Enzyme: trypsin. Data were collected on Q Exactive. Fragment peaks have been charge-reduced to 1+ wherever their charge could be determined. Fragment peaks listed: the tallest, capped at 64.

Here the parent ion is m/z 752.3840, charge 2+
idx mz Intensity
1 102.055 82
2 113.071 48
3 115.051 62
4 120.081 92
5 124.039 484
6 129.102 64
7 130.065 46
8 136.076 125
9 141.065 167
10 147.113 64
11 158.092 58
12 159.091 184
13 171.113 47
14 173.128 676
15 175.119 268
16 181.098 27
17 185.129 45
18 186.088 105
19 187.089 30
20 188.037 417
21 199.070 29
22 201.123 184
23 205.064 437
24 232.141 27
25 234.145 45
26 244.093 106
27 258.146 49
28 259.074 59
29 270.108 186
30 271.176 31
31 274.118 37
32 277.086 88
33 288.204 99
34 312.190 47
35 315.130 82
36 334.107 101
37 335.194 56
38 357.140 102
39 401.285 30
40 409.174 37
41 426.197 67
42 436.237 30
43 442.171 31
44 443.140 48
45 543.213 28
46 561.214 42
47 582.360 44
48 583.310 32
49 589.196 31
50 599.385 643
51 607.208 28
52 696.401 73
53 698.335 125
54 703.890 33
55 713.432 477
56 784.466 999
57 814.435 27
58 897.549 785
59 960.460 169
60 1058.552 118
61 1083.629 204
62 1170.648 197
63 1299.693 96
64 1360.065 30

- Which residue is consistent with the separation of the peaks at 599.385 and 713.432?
  Observed 114.047, residue mass 114.043, matched to asparagine (N).

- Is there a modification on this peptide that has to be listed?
  Yes. To be listed: oxidation on M2.

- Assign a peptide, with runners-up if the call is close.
    GM[Oxidation]ESWLANPTLLR - 0.99

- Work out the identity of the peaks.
  784.466 y7; 897.549 y8; 599.385 y5; 713.432 y6; 205.064 b2; 175.119 y1; 1083.629 y9; 1170.648 y10; 270.108 b3-CH4SO; 159.091 immonium W; 141.065 b2-CH4SO; 186.088 int(AN); 357.140 b4-CH4SO; 334.107 b3; 288.204 y2; 1299.693 y11; 277.086 int(M[Oxidation]E); 102.055 immonium E; 696.401 y6-NH3; 259.074 int(M[Oxidation]E-H2O); 158.092 y1-NH3; 312.190 int(PTL); 185.129 int(LA); 582.360 y5-NH3; 274.118 int(SW); 271.176 y2-NH3; 187.089 int(AN) iso1; 401.285 y3; 607.208 b5

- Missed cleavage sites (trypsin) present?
  There are none.